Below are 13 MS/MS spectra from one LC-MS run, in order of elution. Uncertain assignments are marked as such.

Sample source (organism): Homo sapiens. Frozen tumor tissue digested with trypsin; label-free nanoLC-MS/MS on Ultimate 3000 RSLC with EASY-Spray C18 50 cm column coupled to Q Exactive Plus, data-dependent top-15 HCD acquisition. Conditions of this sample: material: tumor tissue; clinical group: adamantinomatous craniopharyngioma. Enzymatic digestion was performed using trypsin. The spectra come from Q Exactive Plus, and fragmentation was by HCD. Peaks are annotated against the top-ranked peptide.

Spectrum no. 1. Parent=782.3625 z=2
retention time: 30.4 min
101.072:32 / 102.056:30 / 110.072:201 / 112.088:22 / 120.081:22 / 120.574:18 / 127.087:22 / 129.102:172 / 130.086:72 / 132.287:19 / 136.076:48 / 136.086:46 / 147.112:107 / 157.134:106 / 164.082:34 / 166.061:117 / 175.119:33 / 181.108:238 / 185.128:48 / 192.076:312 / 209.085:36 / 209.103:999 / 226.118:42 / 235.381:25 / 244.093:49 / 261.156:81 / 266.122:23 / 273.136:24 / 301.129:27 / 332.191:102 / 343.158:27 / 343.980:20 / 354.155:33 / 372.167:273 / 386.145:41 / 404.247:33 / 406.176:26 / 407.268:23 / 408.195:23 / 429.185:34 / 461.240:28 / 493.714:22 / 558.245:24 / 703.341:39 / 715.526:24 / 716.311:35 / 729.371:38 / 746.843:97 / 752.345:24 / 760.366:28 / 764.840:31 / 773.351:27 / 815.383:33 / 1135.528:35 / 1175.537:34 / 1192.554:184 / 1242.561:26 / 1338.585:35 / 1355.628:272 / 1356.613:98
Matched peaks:
y1 +K 147.112
y2 +N 261.156
y3 +A 332.191
y4 +E 461.240
y6 +QN 703.341
y10 1135.528
y11 +G 1192.554
y12 +Y 1355.628
y13++ +H 746.843
b2 +AH 209.103
b3 +Y 372.167
b4 +G 429.185
y1-H2O 129.102
y1-NH3 130.086
y5-NH3 558.245
y11-NH3 1175.537
y12-NH3 1338.585
b3-H2O 354.155
a2 181.108
prec-H2O++ 773.351
internal NE 244.093
internal HY-CO 273.136
internal HY 301.129
imm Q 101.072
imm E 102.056
imm H 110.072
imm F 120.081
imm Y 136.076
Best hit: AHYGGFT[+27.9949]VQNEANK (favoured)

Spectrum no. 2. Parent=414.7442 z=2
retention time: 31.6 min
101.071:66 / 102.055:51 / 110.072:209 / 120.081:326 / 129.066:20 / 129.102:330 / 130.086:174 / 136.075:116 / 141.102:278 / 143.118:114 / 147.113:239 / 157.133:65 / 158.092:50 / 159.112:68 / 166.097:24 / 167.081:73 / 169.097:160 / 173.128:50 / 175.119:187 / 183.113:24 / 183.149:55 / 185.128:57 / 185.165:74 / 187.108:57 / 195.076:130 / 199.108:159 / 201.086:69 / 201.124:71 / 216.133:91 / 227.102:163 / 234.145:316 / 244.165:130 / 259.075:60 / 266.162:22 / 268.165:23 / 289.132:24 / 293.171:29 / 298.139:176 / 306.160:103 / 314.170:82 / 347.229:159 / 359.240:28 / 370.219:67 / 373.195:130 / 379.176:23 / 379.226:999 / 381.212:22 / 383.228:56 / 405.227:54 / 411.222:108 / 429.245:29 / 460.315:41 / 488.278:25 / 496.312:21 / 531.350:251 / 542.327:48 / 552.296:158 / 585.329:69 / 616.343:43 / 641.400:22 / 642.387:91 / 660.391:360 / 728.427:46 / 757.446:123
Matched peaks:
y1 +K 147.113
y2 +S 234.145
y3 +L 347.229
y4 +I 460.315
y5 +A 531.350
y6 +E 660.391
y7 +P 757.446
y7++ 379.226
b2 +AP 169.097
b3 +E 298.139
y1-H2O 129.102
y1-NH3 130.086
y2-H2O 216.133
y6-H2O 642.387
y7-H2O++ 370.219
a2 141.102
internal AI-CO 157.133
internal LS-CO 173.128
internal LS-H2O 183.113
internal AI 185.128
internal PE-CO 199.108
internal EA 201.086
internal LS 201.124
internal PE 227.102
internal EAI 314.170
internal PEAI 411.222
imm E 102.055
Best hit: APEAILSK (secure)

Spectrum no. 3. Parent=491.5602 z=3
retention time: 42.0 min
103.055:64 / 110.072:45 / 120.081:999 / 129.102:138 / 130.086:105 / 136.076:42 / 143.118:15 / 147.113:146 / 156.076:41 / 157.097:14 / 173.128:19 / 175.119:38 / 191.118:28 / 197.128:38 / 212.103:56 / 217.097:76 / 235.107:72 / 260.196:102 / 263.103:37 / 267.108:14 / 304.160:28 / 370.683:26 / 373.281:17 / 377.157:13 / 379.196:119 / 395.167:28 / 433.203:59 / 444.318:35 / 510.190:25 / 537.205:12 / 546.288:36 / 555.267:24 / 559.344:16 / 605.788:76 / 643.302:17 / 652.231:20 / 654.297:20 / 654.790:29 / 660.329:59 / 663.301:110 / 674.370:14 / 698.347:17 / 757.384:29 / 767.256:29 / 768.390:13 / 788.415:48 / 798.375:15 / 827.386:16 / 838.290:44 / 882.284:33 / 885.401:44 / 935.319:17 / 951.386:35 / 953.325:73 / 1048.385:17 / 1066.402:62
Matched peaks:
y1 +K 147.113
y2 +L 260.196
y3 +L 373.281
y4 +A 444.318
y5 +D 559.344
y6 +D 674.370
y7 +N 788.415
y10++ +N[-17.0265]SH 555.267
y11++ +T 605.788
y12++ +D 663.301
b2 +FD 263.103
y1-H2O 129.102
y1-NH3 130.086
y12-H2O++ 654.297
a2 235.107
imm H 110.072
imm F 120.081
Best hit: FDTN[-17.0265]SHNDDALLK (favoured)

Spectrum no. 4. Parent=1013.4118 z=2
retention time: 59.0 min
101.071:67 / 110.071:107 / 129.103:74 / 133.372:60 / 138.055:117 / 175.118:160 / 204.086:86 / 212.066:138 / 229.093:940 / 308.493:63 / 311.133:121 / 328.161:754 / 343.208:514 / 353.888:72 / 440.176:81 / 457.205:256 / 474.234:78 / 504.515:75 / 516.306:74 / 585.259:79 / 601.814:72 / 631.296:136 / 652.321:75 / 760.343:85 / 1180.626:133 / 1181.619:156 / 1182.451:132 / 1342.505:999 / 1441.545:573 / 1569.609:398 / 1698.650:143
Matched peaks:
y1 +R 175.118
y3 +PA 343.208
y5 +C[+57.0215]Q 631.296
y6 +E 760.343
y9 +C[+57.0215]S[+27.9949]F 1182.451
y10 +C[+57.0215] 1342.505
y11 +V 1441.545
y12 +Q 1569.609
y13 +E 1698.650
b2 +NN 229.093
b3 +V 328.161
b4 +E 457.205
b5 +Q 585.259
b2-NH3 212.066
b3-NH3 311.133
b4-NH3 440.176
imm Q 101.071
Best hit: NNVEQVC[+57.0215]C[+57.0215]S[+27.9949]FEC[+57.0215]QPAR (probable)

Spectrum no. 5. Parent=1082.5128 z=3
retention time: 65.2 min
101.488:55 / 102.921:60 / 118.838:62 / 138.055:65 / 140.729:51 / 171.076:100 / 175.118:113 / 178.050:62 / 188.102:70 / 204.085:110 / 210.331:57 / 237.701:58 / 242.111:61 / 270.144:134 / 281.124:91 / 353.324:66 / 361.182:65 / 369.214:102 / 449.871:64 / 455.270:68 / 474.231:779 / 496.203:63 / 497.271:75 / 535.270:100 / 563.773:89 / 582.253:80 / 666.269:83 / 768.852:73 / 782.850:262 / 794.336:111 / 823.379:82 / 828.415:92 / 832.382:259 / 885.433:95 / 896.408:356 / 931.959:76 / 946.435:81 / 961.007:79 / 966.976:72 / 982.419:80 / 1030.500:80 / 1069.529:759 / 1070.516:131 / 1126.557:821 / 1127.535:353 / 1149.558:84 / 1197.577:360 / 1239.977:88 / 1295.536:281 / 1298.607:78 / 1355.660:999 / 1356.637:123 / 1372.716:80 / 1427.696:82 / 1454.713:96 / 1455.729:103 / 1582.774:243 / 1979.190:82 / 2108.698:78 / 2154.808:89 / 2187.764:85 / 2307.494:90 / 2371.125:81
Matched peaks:
y1 +R 175.118
y3 +GE 361.182
y4 +P[+15.9949] 474.231
y8 828.415
y9 +G 885.433
y11 +PS 1069.529
y11++ 535.270
y12 +G 1126.557
y12++ 563.773
y13 +A 1197.577
y15 +GT 1355.660
y16 +V 1454.713
y18 +GA 1582.774
b3 +GPS 242.111
b7 582.253
b14 1295.536
b17++ +P[+15.9949]GV 782.850
b18++ +V 832.382
b20++ +GA 896.408
y22-H2O++ 966.976
b4-H2O 281.124
b18-H2O++ 823.379
internal GP[+15.9949] 171.076
internal P[+15.9949]GV 270.144
internal P[+15.9949]GVV 369.214
internal P[+15.9949]GVVGA 497.271
Best hit: GPSGP[+15.9949]P[+15.9949]GP[+15.9949]DGNKGEP[+15.9949]GVVGAVGTAGPSGPSGLP[+15.9949]GER (outside chance)

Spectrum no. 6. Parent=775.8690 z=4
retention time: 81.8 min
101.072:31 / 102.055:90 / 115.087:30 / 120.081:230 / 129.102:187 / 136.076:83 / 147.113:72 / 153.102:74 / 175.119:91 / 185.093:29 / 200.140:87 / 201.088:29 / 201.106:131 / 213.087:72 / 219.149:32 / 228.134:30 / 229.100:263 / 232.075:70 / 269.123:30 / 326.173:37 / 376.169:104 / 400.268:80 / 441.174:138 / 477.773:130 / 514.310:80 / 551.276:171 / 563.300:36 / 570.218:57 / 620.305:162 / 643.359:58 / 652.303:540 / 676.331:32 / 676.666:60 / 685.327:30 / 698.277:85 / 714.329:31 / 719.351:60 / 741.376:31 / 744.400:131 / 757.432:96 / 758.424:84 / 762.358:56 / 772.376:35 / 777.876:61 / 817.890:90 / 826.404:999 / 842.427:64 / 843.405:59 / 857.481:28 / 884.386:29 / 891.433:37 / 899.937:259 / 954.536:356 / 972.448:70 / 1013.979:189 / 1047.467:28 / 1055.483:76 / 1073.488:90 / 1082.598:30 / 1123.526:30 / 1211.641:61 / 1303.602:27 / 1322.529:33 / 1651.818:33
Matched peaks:
y1 +K 147.113
y3 +PR 400.268
y4 +N 514.310
y5 +E 643.359
y6 +T 744.400
y7 +L 857.481
y8 +P 954.536
y8++ 477.773
y9 +Q 1082.598
y10 +E 1211.641
y14++ 777.876
y15 +P 1651.818
y15++ 826.404
y15+++ 551.276
y16++ +F 899.937
y18++ +PM 1013.979
y18+++ 676.331
b2 +AC[+57.0215] 232.075
b6 685.327
b7 +S 772.376
b8 +A 843.405
b9 +E 972.448
b10 +T 1073.488
y1-H2O 129.102
y15-NH3++ 817.890
y16-NH3++ 891.433
b10-H2O 1055.483
internal PD-CO 185.093
internal AE 201.088
internal PM-CO 201.106
internal PD 213.087
internal PM 229.100
internal PGN 269.123
internal PDL 326.173
internal PMF 376.169
internal PGNGD 441.174
internal PGNGDE 570.218
imm Q 101.072
imm E 102.055
imm F 120.081
y18+++ isotope 676.666
Best hit: AC[+57.0215]KPDLSAETPMFPGNGDEQPLTENPRK at M+1 (secure)

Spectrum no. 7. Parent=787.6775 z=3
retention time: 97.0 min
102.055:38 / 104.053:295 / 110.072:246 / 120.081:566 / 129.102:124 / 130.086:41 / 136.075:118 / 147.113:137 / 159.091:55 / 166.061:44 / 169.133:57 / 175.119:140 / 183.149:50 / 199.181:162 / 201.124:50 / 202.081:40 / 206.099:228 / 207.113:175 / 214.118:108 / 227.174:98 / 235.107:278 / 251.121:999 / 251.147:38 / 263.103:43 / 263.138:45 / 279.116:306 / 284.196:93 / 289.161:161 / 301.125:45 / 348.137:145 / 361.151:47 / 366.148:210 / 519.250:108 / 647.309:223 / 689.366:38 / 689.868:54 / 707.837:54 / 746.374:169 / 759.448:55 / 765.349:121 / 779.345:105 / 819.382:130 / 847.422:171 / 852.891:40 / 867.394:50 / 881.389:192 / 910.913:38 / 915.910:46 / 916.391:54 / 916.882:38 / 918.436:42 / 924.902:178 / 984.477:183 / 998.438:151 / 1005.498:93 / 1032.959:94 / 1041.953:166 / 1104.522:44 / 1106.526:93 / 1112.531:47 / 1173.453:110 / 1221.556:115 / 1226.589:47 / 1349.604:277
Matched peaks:
y1 +R 175.119
y2 +N 289.161
y4 +TE 519.250
y5 +Q 647.309
y6 +V 746.374
y7 +T 847.422
y8 +H 984.477
y9 +Q 1112.531
y10 +N 1226.589
y12++ +ST 707.837
y13++ +D 765.349
y15++ +GF 867.394
y16++ +S[+27.9949] 924.902
y17++ +F 998.438
y18++ +S 1041.953
b2 +MF 279.116
b3 +S 366.148
y16-H2O++ 915.910
y16-NH3++ 916.391
y18-H2O++ 1032.959
b3-H2O 348.137
a2 251.121
internal TV 201.124
internal FS-CO 207.113
internal FS 235.107
internal FS[+27.9949] 263.103
imm E 102.055
imm M 104.053
imm H 110.072
imm F 120.081
Best hit: MFSFS[+27.9949]GFDSTNQHTVQTENR (uncertain); else MFSFSGFDS[+27.9949]TNQHTVQTENR (outside chance); else MFSFSGFDST[+27.9949]NQHTVQTENR (outside chance)

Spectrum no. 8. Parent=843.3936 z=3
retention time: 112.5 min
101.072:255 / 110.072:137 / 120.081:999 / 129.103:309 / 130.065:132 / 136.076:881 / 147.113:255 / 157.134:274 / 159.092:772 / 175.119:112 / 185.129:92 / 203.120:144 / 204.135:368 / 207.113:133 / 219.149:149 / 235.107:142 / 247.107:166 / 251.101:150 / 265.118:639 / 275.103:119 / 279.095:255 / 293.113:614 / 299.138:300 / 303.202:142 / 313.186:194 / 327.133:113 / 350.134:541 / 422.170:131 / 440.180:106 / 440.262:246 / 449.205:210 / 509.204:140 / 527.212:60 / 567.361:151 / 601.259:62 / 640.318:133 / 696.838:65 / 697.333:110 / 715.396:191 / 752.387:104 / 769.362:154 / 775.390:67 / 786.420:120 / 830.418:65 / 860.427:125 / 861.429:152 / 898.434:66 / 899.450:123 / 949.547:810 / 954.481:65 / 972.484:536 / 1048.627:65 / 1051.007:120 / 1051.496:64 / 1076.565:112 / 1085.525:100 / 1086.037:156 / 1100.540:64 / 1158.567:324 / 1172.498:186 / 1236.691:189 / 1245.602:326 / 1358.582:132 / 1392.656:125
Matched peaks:
y1 +K 147.113
y10 1158.567
y11 +S 1245.602
b14++ 769.362
y1-H2O 129.103
Best hit: KDSSLC[+57.0215]KLC[+57.0215]MGSGLNLC[+57.0215]EPNNK at M+3 (uncertain)

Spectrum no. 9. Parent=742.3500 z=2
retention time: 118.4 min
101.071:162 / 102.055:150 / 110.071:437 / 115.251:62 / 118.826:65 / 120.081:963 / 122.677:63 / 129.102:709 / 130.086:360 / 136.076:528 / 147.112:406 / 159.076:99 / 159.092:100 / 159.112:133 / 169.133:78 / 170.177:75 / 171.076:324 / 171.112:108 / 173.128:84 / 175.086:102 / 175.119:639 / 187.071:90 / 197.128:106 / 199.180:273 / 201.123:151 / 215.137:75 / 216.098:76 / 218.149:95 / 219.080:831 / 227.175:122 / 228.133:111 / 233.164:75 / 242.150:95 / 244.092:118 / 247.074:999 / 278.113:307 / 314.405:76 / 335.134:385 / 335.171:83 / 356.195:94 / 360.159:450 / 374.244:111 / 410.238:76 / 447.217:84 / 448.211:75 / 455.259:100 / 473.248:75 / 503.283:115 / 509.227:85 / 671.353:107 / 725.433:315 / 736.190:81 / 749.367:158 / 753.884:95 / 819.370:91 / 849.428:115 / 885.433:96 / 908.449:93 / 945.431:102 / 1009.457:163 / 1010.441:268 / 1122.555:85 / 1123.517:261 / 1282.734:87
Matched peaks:
y1 +K 147.112
y3 +NL 374.244
y4 +E 503.283
y7 +TNM 849.428
y8 +C[+57.0215] 1009.457
y9 +L 1122.555
b2 +DM 247.074
b3 +L 360.159
b4 +L 473.248
y1-H2O 129.102
y1-NH3 130.086
a2 219.080
imm E 102.055
Best hit: DMLLC[+57.0215]TNMENLK at M+2 (uncertain); else DMLLC[+57.0215]TN[+0.9840]MENLK at M+1 (uncertain)

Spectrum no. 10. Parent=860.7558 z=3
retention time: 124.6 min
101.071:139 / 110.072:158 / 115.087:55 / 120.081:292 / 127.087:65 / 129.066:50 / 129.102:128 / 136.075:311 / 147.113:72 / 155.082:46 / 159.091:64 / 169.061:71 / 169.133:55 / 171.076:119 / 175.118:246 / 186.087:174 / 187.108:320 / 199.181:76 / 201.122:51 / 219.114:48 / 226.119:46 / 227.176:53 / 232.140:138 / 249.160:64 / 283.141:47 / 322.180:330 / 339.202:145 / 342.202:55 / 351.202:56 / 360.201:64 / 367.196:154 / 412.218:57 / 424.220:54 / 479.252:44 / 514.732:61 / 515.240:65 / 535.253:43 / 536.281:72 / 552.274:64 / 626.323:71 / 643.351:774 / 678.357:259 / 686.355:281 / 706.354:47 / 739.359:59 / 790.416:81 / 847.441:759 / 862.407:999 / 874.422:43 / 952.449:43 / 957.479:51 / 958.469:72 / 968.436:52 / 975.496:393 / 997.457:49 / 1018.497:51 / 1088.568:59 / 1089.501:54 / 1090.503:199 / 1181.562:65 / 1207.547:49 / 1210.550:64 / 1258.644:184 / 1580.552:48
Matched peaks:
y1 +R 175.118
y2 +G 232.140
y3 +Q 360.201
y6 +P[+15.9949]GL 643.351
y6++ 322.180
y7 +F 790.416
y8 +G 847.441
y8++ 424.220
y9 +Q 975.496
y10 +L 1088.568
y12 +P[+15.9949]G 1258.644
y13++ +P 678.357
b2 +GQ 186.087
b6 552.274
b8 +GP 706.354
y6-NH3 626.323
y9-NH3 958.469
y10-NH3++ 536.281
b2-NH3 169.061
b6-NH3 535.253
b10-NH3 874.422
b13-H2O 1207.547
internal GP-CO 127.087
internal GP 155.082
internal P[+15.9949]G 171.076
internal PQ 226.119
internal GPQ 283.141
internal PVGP 351.202
internal P[+15.9949]GPV 367.196
internal P[+15.9949]GLQ 412.218
imm Q 101.071
imm F 120.081
imm Y 136.075
Best hit: GQP[+15.9949]GPVGPQGYNGPP[+15.9949]GLQGFP[+15.9949]GLQGR (uncertain); else GQPGP[+15.9949]VGPQGYNGPP[+15.9949]GLQGFP[+15.9949]GLQGR (outside chance); else GQPGPVGP[+15.9949]QGYNGPP[+15.9949]GLQGFP[+15.9949]GLQGR (outside chance)

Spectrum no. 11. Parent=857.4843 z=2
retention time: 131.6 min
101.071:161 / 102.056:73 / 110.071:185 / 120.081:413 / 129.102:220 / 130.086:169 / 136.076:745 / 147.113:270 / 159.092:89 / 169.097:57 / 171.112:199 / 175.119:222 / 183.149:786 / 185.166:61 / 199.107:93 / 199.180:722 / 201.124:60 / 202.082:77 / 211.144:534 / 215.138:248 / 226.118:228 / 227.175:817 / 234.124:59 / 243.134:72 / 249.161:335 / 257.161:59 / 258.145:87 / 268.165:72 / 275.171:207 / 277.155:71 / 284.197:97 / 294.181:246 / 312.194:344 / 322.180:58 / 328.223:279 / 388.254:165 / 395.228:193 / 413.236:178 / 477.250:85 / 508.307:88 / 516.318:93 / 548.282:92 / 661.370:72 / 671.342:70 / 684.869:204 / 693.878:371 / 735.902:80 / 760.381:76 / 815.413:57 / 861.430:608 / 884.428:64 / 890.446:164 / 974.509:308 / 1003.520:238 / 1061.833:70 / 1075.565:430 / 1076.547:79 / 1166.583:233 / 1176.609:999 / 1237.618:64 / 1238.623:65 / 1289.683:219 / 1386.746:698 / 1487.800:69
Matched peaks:
y1 +K 147.113
y2 +Q 275.171
y3 +I 388.254
y4 +Q 516.318
y6 +S[+27.9949]E 760.381
y7 +T 861.430
y8 +L 974.509
y9 +T 1075.565
y10 +T 1176.609
y11 +I 1289.683
y12 +P 1386.746
y12++ 693.878
y13 +T 1487.800
b2 +LL 227.175
b3 +T 328.223
y1-H2O 129.102
y1-NH3 130.086
y2-H2O 257.161
y2-NH3 258.145
y12-H2O++ 684.869
a2 199.180
internal TP-CO 171.112
internal PI-CO 183.149
internal TP 199.107
internal PI 211.144
internal LT 215.138
internal LTP-H2O 294.181
internal LTP 312.194
internal TPIT 413.236
imm Q 101.071
imm E 102.056
Best hit: LLTPITTLTS[+27.9949]EQIQK (probable)

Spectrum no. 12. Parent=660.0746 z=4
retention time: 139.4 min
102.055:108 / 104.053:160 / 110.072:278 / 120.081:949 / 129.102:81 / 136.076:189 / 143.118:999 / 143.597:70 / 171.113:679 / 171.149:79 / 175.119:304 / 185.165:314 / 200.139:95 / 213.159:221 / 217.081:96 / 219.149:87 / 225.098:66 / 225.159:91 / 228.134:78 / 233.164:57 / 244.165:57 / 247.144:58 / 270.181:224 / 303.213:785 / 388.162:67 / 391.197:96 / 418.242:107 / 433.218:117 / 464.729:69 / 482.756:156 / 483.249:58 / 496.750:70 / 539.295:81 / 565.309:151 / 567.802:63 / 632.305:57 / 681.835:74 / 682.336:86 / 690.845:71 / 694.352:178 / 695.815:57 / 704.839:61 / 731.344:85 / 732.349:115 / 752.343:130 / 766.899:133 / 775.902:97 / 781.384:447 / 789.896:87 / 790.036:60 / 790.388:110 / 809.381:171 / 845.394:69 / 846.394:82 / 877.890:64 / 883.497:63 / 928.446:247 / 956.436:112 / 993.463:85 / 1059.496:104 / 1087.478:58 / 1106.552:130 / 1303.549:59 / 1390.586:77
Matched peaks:
y1 +R 175.119
y2 +K 303.213
y3 +D 418.242
y4 +F 565.309
y5 +E 694.352
y6 +S 781.384
y6++ 391.197
y7 +F 928.446
y7++ 464.729
y8 +M 1059.496
y10 +S[+27.9949]E 1303.549
y11 +S 1390.586
y12++ +L 752.343
y14++ +HN 877.890
y19+++ 790.036
b2 +AV 171.113
b3 +V 270.181
b8 883.497
b10++ +HN 567.802
b14++ 789.896
y2-NH3++ 143.597
a2 143.118
internal VL-CO 185.165
internal NL-CO 200.139
internal VL 213.159
internal SE 217.081
internal SH 225.098
internal NL 228.134
internal SHY 388.162
imm E 102.055
imm M 104.053
imm H 110.072
imm F 120.081
imm Y 136.076
Best hit: AVVLSHYIHNLSS[+27.9949]EMFSEFDKR (uncertain); else AVVLSHYIHNLS[+27.9949]SEMFSEFDKR (outside chance)

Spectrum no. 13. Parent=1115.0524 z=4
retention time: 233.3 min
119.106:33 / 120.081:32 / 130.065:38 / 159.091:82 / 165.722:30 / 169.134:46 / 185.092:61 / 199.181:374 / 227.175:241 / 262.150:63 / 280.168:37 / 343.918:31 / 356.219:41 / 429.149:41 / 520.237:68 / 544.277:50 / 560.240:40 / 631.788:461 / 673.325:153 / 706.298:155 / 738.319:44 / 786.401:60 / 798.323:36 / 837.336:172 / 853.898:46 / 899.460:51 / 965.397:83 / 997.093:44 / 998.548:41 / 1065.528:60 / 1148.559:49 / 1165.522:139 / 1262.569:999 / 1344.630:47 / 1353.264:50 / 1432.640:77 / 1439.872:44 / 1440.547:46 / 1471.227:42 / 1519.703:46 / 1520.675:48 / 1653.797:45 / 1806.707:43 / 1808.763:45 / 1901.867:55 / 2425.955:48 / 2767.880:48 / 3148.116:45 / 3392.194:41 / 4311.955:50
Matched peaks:
y2 +SR 262.150
y4 +EE 520.237
y6 +AD 706.298
y7 +M 837.336
y8 +Q 965.397
y10 +SL 1165.522
y11 +P 1262.569
y11++ 631.788
y14 +SGL 1519.703
b2 +LL 227.175
b3 +E 356.219
b5 +GM 544.277
b6 +E 673.325
b7 +L 786.401
b9 +IV 998.548
b19-H2O++ 1065.528
a2 199.181
internal PS 185.092
imm W 159.091
Best hit: LLEGMELIVSQVHPETKENEIYPVWSGLPSLQMADEESR at M+3 (uncertain); else LLEGMELIVSQVHPETKEN[+0.9840]EIYPVWSGLPSLQMADEESR at M+2 (outside chance); else LLEGMELIVSQ[+0.9840]VHPETKENEIYPVWSGLPSLQMADEESR at M+2 (outside chance)